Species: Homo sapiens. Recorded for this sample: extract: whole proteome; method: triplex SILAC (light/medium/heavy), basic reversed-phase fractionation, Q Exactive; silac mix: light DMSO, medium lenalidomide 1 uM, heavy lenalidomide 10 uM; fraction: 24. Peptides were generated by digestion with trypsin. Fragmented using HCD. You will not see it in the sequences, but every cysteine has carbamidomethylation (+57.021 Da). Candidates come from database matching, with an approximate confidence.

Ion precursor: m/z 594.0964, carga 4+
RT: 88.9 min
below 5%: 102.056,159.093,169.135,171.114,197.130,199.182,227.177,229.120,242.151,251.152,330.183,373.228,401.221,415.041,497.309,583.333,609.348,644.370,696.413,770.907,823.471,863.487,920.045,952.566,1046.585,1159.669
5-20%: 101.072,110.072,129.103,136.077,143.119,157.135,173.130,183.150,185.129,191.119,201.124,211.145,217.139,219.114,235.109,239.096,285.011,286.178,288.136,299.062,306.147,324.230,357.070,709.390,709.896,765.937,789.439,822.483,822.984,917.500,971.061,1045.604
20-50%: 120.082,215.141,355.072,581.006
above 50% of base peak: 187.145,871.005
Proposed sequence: TLAFSIPILMQLKQPANKGFR [0.99]
Modified residues: none; Chemical formula: C110H181N29O27S; Precursor mass error: +6.8 ppm; Source protein: Probable ATP-dependent RNA helicase DDX52 (DDX52, Q9Y2R4); Position in protein: 216-236; Species: Homo sapiens; Neutral mass: 2372.356 Da; Residues the ladder does not order: T1-L2, S5-I6, M10-L12, P15-R21
Peak annotations: Imm-Q (101.07); Imm-F (120.08); internal-LA-CO (157.14); internal-SI-CO (173.13); internal-IP-CO (183.15); internal-LA (185.13); a2 (187.15); internal-AF-CO (191.12); b2-H2O (197.13); internal-IL-CO (199.18); internal-SI (201.12); internal-IP (211.15); b2 (215.14); internal-AF (219.11); internal-IL (227.18); internal-FS (235.11); internal-QL (242.15); b3 (286.18); internal-AFS-H2O (288.14); internal-AFS (306.15); internal-IPI (324.23); y15(3+) (581.01); internal-PILMQ (583.33); internal-PILMQL (696.41); y12(2+) (709.39); y12(2+) iso1 (709.90); y13(2+) (765.94); y7 (789.44); y14(2+) (822.48); y14(2+) iso1 (822.98); y15(2+) (871.01); y8 (917.50); y17(2+) (971.06); y9 (1045.60)